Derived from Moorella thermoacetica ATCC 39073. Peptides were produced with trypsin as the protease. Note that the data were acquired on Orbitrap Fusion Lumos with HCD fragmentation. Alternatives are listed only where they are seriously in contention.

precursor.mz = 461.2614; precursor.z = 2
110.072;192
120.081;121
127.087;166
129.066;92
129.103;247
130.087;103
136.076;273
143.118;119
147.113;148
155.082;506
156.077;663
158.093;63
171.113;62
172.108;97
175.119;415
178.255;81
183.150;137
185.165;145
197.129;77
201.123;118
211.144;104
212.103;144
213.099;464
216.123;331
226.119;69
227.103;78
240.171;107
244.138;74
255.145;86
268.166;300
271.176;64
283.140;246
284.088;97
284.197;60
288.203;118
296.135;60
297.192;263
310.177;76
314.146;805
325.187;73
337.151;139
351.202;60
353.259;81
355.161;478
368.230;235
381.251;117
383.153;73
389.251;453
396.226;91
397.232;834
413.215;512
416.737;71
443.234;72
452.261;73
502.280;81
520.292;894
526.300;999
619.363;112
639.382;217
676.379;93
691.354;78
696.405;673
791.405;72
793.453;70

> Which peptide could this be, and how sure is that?
AGPGILVTGH
Probability correct: 99%

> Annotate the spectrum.
110.07 [immonium H], 127.09 [GP-CO internal], 129.07 [b2], 143.12 [GI-CO internal], 155.08 [GP internal], 156.08 [y1], 171.11 [GI internal], 201.12 [VT internal], 212.10 [GPG internal], 213.10 [y2], 226.12 [b3], 255.15 [a4], 268.17 [PGI internal], 283.14 [b4], 284.20 [GIL internal], 296.14 [y3-H2O], 314.15 [y3], 325.19 [GPGI internal], 368.23 [a5], 381.25 [PGIL internal], 396.23 [b5], 397.23 [y8^2+], 413.22 [y4], 416.74 [y9-H2O^2+], 452.26 [prec-H2O^2+], 526.30 [y5], 639.38 [y6], 696.41 [y7], 793.45 [y8]

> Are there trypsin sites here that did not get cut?
There are none.

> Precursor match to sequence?
The m/z should be 461.2613 in theory, so the error is +0.3 ppm.

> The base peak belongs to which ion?
The peak at m/z 526.300 belongs to y5, i.e. the last 5 residues (LVTGH), charge 1+.

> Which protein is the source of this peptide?
Hydroxylamine reductase (hcp, Q2RM63), residues 120 to 129; the same sequence is also encoded elsewhere (other genes: 1).